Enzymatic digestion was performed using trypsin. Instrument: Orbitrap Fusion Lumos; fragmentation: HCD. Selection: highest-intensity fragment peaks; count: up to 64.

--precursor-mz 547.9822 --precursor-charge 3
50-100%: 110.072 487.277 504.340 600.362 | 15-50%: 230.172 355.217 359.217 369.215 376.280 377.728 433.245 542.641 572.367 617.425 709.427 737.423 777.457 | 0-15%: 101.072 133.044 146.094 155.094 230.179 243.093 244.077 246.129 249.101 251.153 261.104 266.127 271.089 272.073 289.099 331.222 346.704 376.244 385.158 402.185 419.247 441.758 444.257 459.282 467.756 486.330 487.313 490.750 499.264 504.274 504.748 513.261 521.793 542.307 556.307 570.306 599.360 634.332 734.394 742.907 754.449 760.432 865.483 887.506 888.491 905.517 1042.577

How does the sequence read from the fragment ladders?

Precursor at m/z 547.9822 and 3+, hence neutral mass 1640.925 Da.

In the y series, reading runs from the C-terminus and begins at water plus a proton (19.018):
y1 376.280: +357.262 = K(+229.16)
y2 504.340: +128.060 = Q
y3 617.425: +113.085 = L/I
y4 777.457: +160.032 = C(+57.02)
y5 905.517: +128.060 = Q
y6 1042.577: +137.060 = H
Intact peptide (MH+) less the final y ion: 599.36 = a gap (residues unknown)

b ions, from the N-terminus, starting at a proton (1.007):
b1 359.217: +358.210 = E with the terminal +229.16
b2 487.277: +128.060 = Q
b3 600.362: +113.085 = L/I
b4 737.423: +137.061 = H
b5 865.483: +128.060 = Q

Sequence matched: [+229.1629]-EQLHQC[+57.0215]LQK[+229.1629] (theoretical mass 1640.907 Da). The ladders do not distinguish L from I.

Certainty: confident
Fragment matches: 101.072 (imm. Q), 110.072 (imm. H), 133.044 (imm. C(cam)), 230.172 (whole tag), 251.153 (internal LH), 261.104 (internal QC[+57.0215]-CO), 266.127 (internal HQ), 289.099 (internal QC[+57.0215]), 331.222 (a1), 359.217 (b1), 369.215 (b4++), 376.280 (y1), 402.185 (internal QC[+57.0215]L), 433.245 (b5++), 459.282 (a2), 486.330 (y2-H2O), 487.277 (b2), 487.313 (y2-NH3), 504.340 (y2), 504.748 (b6-NH3++), 513.261 (b6++), 521.793 (y6++), 542.307 (parent-NH3+++), 572.367 (a3), 600.362 (b3), 617.425 (y3), 709.427 (a4), 737.423 (b4), 760.432 (y4-NH3), 777.457 (y4), 865.483 (b5), 888.491 (y5-NH3), 905.517 (y5), 1042.577 (y6)